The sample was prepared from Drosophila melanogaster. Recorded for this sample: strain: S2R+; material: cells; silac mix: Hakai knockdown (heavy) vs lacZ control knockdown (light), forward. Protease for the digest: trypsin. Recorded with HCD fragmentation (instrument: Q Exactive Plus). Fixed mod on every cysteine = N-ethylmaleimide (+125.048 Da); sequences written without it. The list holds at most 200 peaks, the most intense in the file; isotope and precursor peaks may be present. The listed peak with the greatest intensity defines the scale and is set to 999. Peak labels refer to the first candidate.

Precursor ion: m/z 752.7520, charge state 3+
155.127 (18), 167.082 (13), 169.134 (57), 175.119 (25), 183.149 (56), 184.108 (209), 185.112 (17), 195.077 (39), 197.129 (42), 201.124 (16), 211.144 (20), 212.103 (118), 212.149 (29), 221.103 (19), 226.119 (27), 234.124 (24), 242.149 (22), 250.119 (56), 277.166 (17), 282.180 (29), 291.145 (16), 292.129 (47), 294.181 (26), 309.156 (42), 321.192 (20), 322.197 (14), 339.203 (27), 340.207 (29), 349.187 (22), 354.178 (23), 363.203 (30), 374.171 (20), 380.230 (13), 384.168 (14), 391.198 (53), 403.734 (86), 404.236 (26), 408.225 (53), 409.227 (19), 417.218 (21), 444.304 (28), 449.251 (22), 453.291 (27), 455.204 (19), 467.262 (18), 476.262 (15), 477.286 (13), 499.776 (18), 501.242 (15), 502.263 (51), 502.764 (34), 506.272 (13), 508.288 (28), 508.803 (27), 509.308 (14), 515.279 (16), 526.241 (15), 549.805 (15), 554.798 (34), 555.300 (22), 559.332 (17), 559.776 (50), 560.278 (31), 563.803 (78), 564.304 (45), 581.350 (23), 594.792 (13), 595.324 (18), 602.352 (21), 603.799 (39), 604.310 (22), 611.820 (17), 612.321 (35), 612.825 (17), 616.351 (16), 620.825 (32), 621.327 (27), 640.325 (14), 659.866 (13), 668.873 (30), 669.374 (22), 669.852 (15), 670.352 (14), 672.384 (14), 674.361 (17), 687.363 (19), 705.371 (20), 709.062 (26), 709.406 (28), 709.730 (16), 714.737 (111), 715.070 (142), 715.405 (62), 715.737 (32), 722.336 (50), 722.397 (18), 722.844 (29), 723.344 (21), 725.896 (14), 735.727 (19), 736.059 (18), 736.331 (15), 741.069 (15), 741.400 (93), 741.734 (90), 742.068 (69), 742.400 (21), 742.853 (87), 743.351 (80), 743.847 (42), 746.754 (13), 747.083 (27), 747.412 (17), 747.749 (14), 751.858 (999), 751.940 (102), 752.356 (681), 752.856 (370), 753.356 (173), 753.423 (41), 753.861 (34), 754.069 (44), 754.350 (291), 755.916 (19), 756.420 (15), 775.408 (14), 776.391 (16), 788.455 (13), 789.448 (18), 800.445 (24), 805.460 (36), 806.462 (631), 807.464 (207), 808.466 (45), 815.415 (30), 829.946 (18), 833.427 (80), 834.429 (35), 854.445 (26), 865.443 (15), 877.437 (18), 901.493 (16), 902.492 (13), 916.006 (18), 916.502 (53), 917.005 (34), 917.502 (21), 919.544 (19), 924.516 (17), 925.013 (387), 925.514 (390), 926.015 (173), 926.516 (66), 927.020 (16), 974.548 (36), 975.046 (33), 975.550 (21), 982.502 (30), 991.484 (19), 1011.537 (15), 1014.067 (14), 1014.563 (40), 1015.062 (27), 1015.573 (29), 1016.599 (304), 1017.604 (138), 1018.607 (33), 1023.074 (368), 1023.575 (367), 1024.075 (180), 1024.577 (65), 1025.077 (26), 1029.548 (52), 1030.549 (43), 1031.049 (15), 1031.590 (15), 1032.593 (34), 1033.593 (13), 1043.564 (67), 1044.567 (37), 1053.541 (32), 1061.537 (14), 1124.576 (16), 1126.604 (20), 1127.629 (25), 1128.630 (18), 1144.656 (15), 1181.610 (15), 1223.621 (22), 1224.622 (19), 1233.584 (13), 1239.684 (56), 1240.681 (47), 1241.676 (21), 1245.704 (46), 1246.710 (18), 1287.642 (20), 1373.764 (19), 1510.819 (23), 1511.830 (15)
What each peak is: 155.127 [y1+ +K[+8.0142]], 212.149 [y2+ +G], 340.207 [y3+ +Q], 453.291 [y4+ +L], 581.350 [y5+ +Q], 709.406 [y6+ +Q], 806.462 [y7+ +P], 403.734 [y7++], 919.544 [y8+ +I], 1016.599 [y9+ +P], 508.803 [y9++], 1144.656 [y10+ +Q], 1245.704 [y11+ +T], 1373.764 [y12+ +Q], 1510.819 [y13+ +H], 755.916 [y13++], 925.013 [y16++ +PQL], 974.548 [y17++ +V], 1023.074 [y18++ +P], 714.737 [y19+++ +P], 212.103 [b2+ +NP], 309.156 [b3+ +P], 408.225 [b4+ +V], 1011.537 [b9+], 506.272 [b9++], 620.825 [b11++ +TQ], 725.896 [b13++ +PI], 322.197 [y3-H2O+], 1127.629 [y10-NH3+], 916.006 [y16-H2O++], 916.502 [y16-NH3++], 1014.067 [y18-H2O++], 1014.563 [y18-NH3++], 195.077 [b2-NH3+], 291.145 [b3-H2O+], 292.129 [b3-NH3+], 391.198 [b4-NH3+], 1223.621 [b11-NH3+], 611.820 [b11-H2O++], 184.108 [a2+], 380.230 [a4+], 169.134 [int PV-CO], 183.149 [int PI-CO], 197.129 [int PV], 211.144 [int PI], 226.119 [int PQ], 242.149 [int QL], 294.181 [int PPV], 339.203 [int PQL], 354.178 [int PQQ], 467.262 [int IPQQ], 476.262 [int PQLH], 595.324 [int PQQLQ], 672.384 [int PVPQLH], 705.371 [int PQLHQT], 185.112 [a2+ 13C], 404.236 [y7++ 13C], 409.227 [b4+ 13C], 509.308 [y9++ 13C], 621.327 [b11++ 13C], 715.070 [y19+++ 13C], 715.405 [y19+++ 13C2], 715.737 [y19+++ 13C3], 756.420 [y13++ 13C], 807.464 [y7+ 13C], 808.466 [y7+ 13C2], 917.005 [y16-NH3++ 13C], 917.502 [y16-NH3++ 13C2], 925.514 [y16++ 13C], 926.015 [y16++ 13C2], 926.516 [y16++ 13C3], 975.046 [y17++ 13C], 975.550 [y17++ 13C2], 1015.062 [y18-NH3++ 13C], 1017.604 [y9+ 13C], 1018.607 [y9+ 13C2], 1023.575 [y18++ 13C], 1024.075 [y18++ 13C2], 1024.577 [y18++ 13C3], 1128.630 [y10-NH3+ 13C], 1224.622 [b11-NH3+ 13C], 1246.710 [y11+ 13C], 1511.830 [y13+ 13C]
Potential peptides:
1) NPPVPQLHQTQPIPQQLQGK[+8.0142], probability 0.99
Mods: a heavy SILAC label on K20 | Calculated mass: 2255.2266 Da | Intensity explained: 50% | Bonds covered: 17 of 19 | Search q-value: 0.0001 | Protein: Polyadenylate-binding protein (pAbp, P21187) | Protein positions: 531-550 | Residues whose order the peaks leave open: P5-L7